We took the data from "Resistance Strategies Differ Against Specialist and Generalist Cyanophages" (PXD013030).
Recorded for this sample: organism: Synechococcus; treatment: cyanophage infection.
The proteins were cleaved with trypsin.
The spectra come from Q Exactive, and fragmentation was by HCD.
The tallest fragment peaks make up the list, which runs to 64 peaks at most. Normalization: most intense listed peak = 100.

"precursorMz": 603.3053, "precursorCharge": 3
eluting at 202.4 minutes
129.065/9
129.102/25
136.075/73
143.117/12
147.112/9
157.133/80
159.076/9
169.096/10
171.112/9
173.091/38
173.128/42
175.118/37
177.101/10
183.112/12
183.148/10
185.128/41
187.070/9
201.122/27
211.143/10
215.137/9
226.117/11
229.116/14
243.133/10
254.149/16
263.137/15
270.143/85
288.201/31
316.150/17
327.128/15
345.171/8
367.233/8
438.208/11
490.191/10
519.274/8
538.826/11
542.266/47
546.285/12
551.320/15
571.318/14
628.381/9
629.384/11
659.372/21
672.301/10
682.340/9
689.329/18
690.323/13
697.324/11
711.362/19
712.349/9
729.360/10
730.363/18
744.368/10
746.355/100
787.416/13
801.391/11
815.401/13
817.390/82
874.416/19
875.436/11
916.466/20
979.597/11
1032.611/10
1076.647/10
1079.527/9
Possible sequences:
#1 ALSIDAGTYEAGFSHLR: 75%
Neutral mass: 1806.894 Da
Fragment assignments: 175.118 = y1, 288.201 = y2, 787.416 = y7, 916.466 = y8, 1079.527 = y9, 185.128 = b2, 817.390 = b16++, 254.149 = b3-H2O, 367.233 = b4-H2O, 711.362 = b8-H2O, 874.416 = b9-H2O, 157.133 = a2, 316.150 = internal-SID, 136.075 = Imm-Y